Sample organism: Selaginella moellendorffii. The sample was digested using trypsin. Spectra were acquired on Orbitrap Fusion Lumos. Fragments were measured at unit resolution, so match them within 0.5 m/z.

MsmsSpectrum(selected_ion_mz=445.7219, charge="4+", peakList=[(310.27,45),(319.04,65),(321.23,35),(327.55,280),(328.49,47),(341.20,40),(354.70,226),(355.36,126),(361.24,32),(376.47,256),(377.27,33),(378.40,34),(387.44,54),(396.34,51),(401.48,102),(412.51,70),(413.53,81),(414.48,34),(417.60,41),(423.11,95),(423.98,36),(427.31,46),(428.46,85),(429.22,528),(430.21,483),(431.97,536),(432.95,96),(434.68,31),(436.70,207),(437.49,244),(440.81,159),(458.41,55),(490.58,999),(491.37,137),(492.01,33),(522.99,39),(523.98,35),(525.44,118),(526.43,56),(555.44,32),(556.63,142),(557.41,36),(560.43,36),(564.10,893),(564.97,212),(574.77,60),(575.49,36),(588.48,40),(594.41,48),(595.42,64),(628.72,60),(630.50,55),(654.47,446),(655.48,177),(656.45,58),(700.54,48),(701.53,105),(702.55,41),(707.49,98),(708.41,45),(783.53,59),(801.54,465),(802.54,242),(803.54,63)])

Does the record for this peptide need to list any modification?
No, none.

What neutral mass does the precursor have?
Neutral mass = 4 × (m/z − 1.00728) = 1778.858 Da.

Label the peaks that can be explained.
{"y_3": 321.23, "y_9³⁺": 327.55, "y_10³⁺": 376.47, "b_4": 396.34, "y_8²⁺": 440.81, "y_4": 458.41, "y_9²⁺": 490.58, "b_5": 525.44, "b_5 iso1": 526.43, "y_15³⁺": 556.63, "y_10²⁺": 564.10, "y_5": 595.42, "b_6": 654.47, "b_6 iso1": 655.48, "b_7": 801.54, "b_7 iso1": 802.54}

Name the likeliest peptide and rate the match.
IPGQEEFVGDLHHSSK
Chance of being right: 0.99

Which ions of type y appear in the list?
y3, y4, y5, y8, y9, y10 and y15.

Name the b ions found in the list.
b4, b5, b6 and b7.